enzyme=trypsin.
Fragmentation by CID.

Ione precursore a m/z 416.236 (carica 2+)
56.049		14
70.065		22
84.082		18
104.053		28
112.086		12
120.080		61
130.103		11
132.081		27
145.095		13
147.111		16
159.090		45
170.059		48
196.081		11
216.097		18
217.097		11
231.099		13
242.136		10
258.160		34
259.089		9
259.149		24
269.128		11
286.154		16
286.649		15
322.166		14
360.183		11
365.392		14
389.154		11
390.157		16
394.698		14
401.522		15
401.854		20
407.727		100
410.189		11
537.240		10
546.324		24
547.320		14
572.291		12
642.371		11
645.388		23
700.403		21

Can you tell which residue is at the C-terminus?
K (lysine).

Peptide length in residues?
7 residues.

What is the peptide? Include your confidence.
{"WVNTAIK": "90%"}

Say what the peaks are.
147.111  y1
546.324  y5
645.388  y6
286.154  b2
572.291  b5
258.160  a2
407.727  precursor-NH3++
159.090  imm. W

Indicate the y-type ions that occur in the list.
y1, y5 and y6.

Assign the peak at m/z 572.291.
The identity of the m/z 572.291 peak is b5: the first 5 residues (WVNTA), charge 1+.